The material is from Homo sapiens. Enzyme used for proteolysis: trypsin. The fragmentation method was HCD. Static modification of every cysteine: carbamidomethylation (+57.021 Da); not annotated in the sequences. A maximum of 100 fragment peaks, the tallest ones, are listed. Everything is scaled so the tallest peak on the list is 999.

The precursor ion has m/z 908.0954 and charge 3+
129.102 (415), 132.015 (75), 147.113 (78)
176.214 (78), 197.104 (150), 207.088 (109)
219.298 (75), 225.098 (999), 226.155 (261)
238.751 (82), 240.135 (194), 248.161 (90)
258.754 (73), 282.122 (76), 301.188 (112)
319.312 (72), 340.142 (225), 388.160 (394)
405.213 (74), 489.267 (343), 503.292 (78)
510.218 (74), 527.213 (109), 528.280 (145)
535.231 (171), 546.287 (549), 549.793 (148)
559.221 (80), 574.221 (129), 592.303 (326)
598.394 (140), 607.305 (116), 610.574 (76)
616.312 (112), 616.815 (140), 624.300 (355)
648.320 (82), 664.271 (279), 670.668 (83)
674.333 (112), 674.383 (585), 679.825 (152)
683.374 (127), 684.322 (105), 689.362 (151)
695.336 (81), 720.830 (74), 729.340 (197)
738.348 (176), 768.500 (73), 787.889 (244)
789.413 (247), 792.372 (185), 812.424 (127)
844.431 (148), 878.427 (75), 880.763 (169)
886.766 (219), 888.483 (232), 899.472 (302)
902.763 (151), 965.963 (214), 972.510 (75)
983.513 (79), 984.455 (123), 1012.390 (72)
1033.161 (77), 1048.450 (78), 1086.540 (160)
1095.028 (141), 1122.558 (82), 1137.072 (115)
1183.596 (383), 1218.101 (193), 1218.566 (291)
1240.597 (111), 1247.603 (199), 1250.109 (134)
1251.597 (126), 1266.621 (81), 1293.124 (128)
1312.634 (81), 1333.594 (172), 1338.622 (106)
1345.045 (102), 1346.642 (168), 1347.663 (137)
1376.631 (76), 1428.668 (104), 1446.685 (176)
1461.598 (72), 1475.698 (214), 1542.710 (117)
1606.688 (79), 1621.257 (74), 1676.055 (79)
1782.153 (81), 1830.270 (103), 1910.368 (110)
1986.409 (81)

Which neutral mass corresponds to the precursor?
2721.264 Da, obtained as 3 × (m/z − 1.00728).

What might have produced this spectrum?
* HSYFEKPKVDDEPM[Oxidation]DVDKGPGSTK (firm, 99%)

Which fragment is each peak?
{"y1-H2O": 129.102, "y1": 147.113, "a2": 197.104, "b2-H2O": 207.088, "b2": 225.098, "int. KP": 226.155, "y2": 248.161, "b3": 388.160, "int. FEK": 405.213, "y5": 489.267, "int. SYFE": 527.213, "y6-H2O": 528.280, "b4": 535.231, "y6": 546.287, "b9-H2O++": 549.793, "int. PM[Oxidation]DVD": 574.221, "y12-CH4SO++": 592.303, "b10-H2O++": 607.305, "b10++": 616.312, "b10++ isotope": 616.815, "y12++": 624.300, "b5": 664.271, "y7": 674.383, "y13-H2O++": 679.825, "int. PKVDDE": 684.322, "b12-H2O++": 729.340, "b12++": 738.348, "y8": 789.413, "b6": 792.372, "parent-CH4SO+++": 886.766, "y9": 888.483, "y18++": 965.963, "y11-CH4SO": 1086.540, "y12-CH4SO": 1183.596, "y22-H2O++": 1240.597, "y12": 1247.603, "y23++": 1293.124, "y13-CH4SO": 1312.634, "b11": 1346.642, "y13": 1376.631, "b12": 1475.698, "y15": 1606.688}